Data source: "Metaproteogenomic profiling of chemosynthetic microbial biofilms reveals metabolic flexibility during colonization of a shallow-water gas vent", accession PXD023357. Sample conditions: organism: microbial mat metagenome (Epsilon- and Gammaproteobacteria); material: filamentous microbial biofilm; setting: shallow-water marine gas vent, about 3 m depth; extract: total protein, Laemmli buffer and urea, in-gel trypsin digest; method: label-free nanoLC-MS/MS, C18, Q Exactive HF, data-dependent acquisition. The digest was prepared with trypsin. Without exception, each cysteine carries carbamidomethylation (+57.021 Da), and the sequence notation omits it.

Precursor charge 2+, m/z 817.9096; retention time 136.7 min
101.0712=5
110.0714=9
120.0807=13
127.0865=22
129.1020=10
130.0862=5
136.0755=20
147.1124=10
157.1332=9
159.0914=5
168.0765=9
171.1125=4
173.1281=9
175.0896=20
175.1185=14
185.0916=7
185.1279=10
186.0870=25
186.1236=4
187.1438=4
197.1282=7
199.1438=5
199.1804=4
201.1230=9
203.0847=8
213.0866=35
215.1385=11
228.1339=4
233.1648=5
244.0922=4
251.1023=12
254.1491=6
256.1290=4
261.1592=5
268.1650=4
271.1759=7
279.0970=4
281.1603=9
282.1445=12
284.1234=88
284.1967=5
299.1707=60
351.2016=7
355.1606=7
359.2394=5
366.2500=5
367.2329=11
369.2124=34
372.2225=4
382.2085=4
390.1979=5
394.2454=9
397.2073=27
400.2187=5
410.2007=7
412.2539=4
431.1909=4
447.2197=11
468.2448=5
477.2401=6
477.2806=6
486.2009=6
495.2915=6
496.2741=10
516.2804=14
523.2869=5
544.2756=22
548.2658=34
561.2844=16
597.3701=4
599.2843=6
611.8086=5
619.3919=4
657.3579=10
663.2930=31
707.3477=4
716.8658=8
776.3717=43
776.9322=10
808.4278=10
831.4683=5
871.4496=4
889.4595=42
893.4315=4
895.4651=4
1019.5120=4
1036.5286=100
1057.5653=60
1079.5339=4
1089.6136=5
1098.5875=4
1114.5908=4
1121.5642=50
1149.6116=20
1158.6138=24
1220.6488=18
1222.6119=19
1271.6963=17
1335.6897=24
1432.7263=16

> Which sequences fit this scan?
#1 AMPDAIFIIDTGNEK [almost certain, 99%]

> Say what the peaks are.
147.1124 -> y1, 390.1979 -> y3, 447.2197 -> y4, 548.2658 -> y5, 663.2930 -> y6, 776.3717 -> y7, 889.4595 -> y8, 1036.5286 -> y9, 1149.6116 -> y10, 1220.6488 -> y11, 1432.7263 -> y13, 716.8658 -> y13 2+, 203.0847 -> b2, 486.2009 -> b5, 599.2843 -> b6, 129.1020 -> y1-H2O, 130.0862 -> y1-NH3, 871.4496 -> y8-H2O, 175.0896 -> a2, 284.1234 -> internal PDA, 397.2073 -> internal PDAI, 544.2756 -> internal PDAIF, 657.3579 -> internal PDAIFI, 120.0807 -> F immonium

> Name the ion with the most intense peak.
The m/z 1036.5286 peak is y9, meaning the last 9 residues (FIIDTGNEK), charge 1+.

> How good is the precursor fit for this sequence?
Expected m/z 817.9084; deviation +1.5 ppm.

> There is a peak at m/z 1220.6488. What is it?
The peak at m/z 1220.6488 is assigned to y11, which represents the last 11 residues (AIFIIDTGNEK), charge 1+.

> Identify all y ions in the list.
y1, y3, y4, y5, y6, y7, y8, y9, y10, y11 and y13.